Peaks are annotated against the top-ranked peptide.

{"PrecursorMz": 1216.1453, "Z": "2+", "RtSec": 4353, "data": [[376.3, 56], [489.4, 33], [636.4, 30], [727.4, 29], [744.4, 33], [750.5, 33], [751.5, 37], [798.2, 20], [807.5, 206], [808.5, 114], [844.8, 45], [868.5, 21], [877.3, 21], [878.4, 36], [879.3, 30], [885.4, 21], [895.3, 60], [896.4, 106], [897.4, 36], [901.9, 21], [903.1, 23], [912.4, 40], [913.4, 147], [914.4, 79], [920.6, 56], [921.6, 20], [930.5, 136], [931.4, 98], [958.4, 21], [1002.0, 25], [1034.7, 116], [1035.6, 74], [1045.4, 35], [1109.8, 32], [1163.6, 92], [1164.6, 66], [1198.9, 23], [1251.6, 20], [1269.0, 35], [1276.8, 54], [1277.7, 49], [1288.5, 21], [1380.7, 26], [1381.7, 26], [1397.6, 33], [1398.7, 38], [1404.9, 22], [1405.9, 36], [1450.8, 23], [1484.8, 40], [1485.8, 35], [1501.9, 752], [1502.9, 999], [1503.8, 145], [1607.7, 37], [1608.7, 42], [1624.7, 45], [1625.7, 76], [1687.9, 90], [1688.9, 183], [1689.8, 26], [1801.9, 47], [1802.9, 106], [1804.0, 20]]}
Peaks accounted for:
y11 1501.9
y5 807.5
b8-NH3 913.4
b8 930.5
y7 1034.7
y5 13C 808.5
b8 13C 931.4
y8 1163.6
y12 1687.9
b8-NH3 13C 914.4
y7 13C 1035.6
y8 13C 1164.6
y6 920.6
y1 376.3
y9 1276.8
y9 13C 1277.7
y13 1801.9
b14 1624.7
b8-H2O 912.4
y11-NH3 1484.8
y11++ 751.5
y11-NH3 13C 1485.8
b7 744.4
y2 489.4
y4 750.5
b12 1397.6
y17++ 1109.8
y3 636.4
b7-NH3 727.4
b12-NH3 1380.7
b12-NH3 13C 1381.7
y10 1404.9
b11-NH3 1251.6
y6 13C 921.6
Candidate peptides:
1. VNESSLNWPQLENIGNFIK(tmt) (0.99)
Calculated monoisotopic mass: 2430.2746 Da; Backbone bonds with an ion: 14 of 18; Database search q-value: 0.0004; Protein: Calponin-3 (CNN3, Q15417); Taxon: Homo sapiens; Residues the ladder does not order: V1-N2, E3-L6

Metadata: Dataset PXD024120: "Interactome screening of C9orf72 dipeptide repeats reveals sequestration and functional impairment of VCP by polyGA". Derived from Homo sapiens. Sample conditions: strain: HEK293T; material: cells; extract: streptavidin pull-down of biotinylated proteins; mixed conditions: BioID2 alone, BioID2-polyGP, -polyGA, -polyPA, -polyGR, -polyPR, pools. The protease here was trypsin. Instrument and fragmentation method: Orbitrap Fusion Lumos, CID. Low-resolution MS/MS; allow 0.5 m/z on fragment masses.